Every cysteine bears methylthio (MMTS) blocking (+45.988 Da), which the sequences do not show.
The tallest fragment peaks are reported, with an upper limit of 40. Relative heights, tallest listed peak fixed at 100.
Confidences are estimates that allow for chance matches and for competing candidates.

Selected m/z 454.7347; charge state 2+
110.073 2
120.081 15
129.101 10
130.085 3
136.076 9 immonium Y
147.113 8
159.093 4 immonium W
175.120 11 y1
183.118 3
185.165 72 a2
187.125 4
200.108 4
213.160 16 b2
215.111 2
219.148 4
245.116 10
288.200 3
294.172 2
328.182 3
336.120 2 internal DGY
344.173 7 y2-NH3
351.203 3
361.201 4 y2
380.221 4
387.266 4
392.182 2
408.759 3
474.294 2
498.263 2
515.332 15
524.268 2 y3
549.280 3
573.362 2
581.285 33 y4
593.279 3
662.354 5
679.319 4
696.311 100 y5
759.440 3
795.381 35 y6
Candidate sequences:
* IVDGYWR: 99%
PTMs: none | Cleavages seen: 6 of 6 | Observed mass: 907.455 Da

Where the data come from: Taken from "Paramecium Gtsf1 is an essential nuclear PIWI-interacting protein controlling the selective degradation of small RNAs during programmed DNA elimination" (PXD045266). The sample was prepared from Paramecium triaurelia. The sample: strain: 51; material: whole cells; time: about 1.5 h before onset of autogamy; extract: anti-FLAG immunoprecipitation. Proteins were digested with trypsin. The peptides were measured on LTQ Orbitrap Elite.